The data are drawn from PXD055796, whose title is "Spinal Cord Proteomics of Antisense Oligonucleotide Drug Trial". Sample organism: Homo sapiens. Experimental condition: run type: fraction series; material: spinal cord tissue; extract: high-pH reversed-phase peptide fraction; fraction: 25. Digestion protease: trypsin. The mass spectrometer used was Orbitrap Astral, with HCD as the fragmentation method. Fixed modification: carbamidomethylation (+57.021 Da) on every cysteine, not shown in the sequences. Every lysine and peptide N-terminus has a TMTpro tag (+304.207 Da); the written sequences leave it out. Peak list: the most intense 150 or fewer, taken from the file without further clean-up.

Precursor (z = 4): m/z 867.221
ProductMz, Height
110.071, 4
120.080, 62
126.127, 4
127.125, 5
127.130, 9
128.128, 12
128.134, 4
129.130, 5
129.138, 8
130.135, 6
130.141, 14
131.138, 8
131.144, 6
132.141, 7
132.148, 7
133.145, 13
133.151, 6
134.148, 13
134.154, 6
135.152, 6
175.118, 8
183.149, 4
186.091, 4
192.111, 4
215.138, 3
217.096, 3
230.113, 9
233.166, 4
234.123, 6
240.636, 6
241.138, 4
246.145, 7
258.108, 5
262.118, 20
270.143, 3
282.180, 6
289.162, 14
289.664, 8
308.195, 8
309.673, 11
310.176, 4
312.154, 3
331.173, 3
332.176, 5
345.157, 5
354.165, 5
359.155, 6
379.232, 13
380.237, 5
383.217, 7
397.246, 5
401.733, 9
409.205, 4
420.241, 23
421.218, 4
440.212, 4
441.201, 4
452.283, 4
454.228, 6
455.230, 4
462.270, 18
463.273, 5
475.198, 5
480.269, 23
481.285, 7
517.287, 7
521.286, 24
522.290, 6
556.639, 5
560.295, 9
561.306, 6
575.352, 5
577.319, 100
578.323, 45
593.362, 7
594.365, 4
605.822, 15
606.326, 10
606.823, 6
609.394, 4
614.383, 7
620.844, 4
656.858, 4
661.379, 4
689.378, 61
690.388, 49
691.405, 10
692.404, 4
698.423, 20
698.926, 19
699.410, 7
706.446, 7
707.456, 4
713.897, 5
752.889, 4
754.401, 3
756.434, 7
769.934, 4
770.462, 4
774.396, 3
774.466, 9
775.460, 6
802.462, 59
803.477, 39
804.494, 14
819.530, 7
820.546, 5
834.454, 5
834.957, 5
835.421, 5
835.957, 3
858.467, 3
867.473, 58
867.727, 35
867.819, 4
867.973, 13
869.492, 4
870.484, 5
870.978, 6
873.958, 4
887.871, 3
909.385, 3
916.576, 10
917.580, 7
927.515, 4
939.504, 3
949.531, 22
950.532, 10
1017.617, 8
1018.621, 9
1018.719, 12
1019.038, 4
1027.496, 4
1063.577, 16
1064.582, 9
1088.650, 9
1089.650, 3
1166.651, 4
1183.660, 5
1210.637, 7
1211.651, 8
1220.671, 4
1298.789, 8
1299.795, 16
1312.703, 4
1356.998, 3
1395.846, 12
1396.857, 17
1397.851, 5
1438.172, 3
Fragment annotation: 175.118 [y1]; 383.217 [y3]; 192.111 [y3^2+]; 480.269 [y4]; 240.636 [y4^2+]; 577.319 [y5]; 289.162 [y5^2+]; 803.477 [y7]; 916.576 [y8]; 1017.617 [y9]; 1088.650 [y10]; 1298.789 [y12]; 1395.846 [y13]; 698.423 [y13^2+]; 420.241 [b1]; 521.286 [b2]; 689.378 [b4]; 802.462 [b5]; 949.531 [b6]; 1063.577 [b7]; 1210.637 [b8]; 560.295 [y5-NH3]; 1019.038 [y19-NH3^2+]; 661.379 [a4]; 774.466 [a5]; 215.138 [internal-TI]; 230.113 [internal-TQ]; 234.123 [internal-FN-CO]; 258.108 [internal-QE]; 262.118 [internal-FN]; 270.143 [internal-TPA]; 282.180 [internal-PAL]; 308.195 [internal-PPL]; 359.155 [internal-TQE]; 379.232 [internal-PPLA]; 593.362 [internal-PPLATI]; 609.394 [internal-PLATIL]; 110.071 [imm. H]; 120.080 [imm. F]; 126.127 [tag reporter]; 127.125 [tag reporter]; 127.130 [tag reporter]; 128.128 [tag reporter]; 128.134 [tag reporter]; 129.130 [tag reporter]; 129.138 [tag reporter]; 130.135 [tag reporter]; 130.141 [tag reporter]; 131.138 [tag reporter]; 131.144 [tag reporter]; 132.141 [tag reporter]; 132.148 [tag reporter]; 133.145 [tag reporter]; 133.151 [tag reporter]; 134.148 [tag reporter]; 134.154 [tag reporter]; 135.152 [tag reporter]; 241.138 [y4^2+ isotope]; 289.664 [y5^2+ isotope]; 380.237 [internal-PPLA isotope]; 522.290 [b2 isotope]; 578.323 [y5 isotope]; 594.365 [internal-PPLATI isotope]; 698.926 [y13^2+ isotope]; 917.580 [y8 isotope]; 950.532 [b6 isotope]; 1018.621 [y9 isotope]; 1064.582 [b7 isotope]; 1089.650 [y10 isotope]; 1211.651 [b8 isotope]; 1396.857 [y13 isotope]; 1397.851 [y13 2nd isotope]
Top hit: DTPALFNFTTQELSSNPPLATILIPPHAR - 99%
Modifications: only the fixed ones | Calculated monoisotopic mass: 3464.8628 Da | Share of listed intensity explained: 63% | Protein's organism: Homo sapiens | Stretches of unproven order: P3-A4, T9-N16, P18-L19, H27-A28